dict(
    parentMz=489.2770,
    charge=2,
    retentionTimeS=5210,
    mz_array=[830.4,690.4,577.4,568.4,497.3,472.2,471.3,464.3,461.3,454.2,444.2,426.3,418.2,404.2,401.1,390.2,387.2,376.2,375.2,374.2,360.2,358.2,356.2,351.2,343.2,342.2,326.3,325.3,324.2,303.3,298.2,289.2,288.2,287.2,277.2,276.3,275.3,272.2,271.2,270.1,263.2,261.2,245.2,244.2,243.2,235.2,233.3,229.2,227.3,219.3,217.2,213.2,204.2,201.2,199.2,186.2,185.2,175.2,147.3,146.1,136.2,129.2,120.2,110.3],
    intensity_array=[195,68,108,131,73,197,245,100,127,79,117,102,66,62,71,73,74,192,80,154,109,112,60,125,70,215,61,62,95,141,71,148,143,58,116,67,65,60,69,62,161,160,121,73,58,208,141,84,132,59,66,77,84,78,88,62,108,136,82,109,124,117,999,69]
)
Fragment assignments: imm(F) (120.2); a1 (146.1); y2 (204.2); b2-H2O (270.1); b2-NH3 (271.2); b2 (288.2); y5^2+ (289.2); y3 (351.2); b3 (401.1); y4 (464.3); b4-NH3 (497.3); y5 (577.4); y6 (690.4)
Proposed peptide: (+42.01)-MNILLFGK
Conf.: 99%
Mods: acetylation on the N-terminus
Formula: C46H76N10O11S
Monoisotopic mass: 976.5416 Da
Share of listed intensity explained: 28%
Bonds covered: 5 of 7
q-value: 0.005
Observed mass: 976.539 Da

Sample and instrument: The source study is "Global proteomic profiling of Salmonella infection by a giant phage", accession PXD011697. Source species: Salmonella phage SPN3US. The sample: material: cells; medium: M9CA medium with glucose. Protein digestion was performed with trypsin. Instrument: Orbitrap Fusion Lumos. Fragments were measured at unit resolution, so match them within 0.5 m/z.